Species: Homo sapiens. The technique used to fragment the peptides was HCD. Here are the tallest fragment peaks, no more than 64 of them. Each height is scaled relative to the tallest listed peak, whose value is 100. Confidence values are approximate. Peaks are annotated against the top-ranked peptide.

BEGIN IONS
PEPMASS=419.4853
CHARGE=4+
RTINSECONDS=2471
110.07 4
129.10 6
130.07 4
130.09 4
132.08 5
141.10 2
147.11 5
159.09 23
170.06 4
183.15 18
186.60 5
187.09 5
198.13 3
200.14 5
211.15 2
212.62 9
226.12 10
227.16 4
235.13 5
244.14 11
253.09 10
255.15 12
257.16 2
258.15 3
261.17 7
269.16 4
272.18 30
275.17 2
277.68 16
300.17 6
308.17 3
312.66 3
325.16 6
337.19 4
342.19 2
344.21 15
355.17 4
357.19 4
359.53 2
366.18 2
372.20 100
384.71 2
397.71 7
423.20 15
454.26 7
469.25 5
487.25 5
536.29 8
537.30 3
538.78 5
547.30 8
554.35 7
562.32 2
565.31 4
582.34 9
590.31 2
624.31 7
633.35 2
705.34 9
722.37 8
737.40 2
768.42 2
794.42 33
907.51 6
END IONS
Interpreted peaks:
ion	m/z
y1	147.11
y2	275.17
y4	487.25
y5	624.31
y5++	312.66
y6	737.40
y7	794.42
y7++	397.71
y8	907.51
y8++	454.26
y9++	547.30
b2	244.14
b3++	186.60
b4	469.25
b4++	235.13
b5	582.34
b6	768.42
b6++	384.71
y1-H2O	129.10
y1-NH3	130.09
y2-H2O	257.16
y2-NH3	258.15
y9-NH3++	538.78
b3-NH3	355.17
b5-NH3	565.31
a3	344.21
a5	554.35
int(PI-CO)	183.15
int(QP-CO)	198.13
int(PI)	211.15
int(QP)	226.12
int(HD)	253.09
int(IW-CO)	272.18
int(IW)	300.17
int(GLH)	308.17
int(WIG)	357.19
int(LHD)	366.18
int(GLHD)	423.20
H immonium	110.07
W immonium	159.09
What it could be:
* RSQPIWIGLHDPQK, 0.99
PTMs: none
Molecular formula: C76H119N23O20
Monoisotopic mass: 1673.9002 Da
Error: +7.1 ppm
Share of listed intensity explained: 57%
Cleavages seen: 11 of 13
Protein: Regenerating islet-derived protein 4 (REG4, Q9BYZ8)
Precursor neutral mass: 1673.912 Da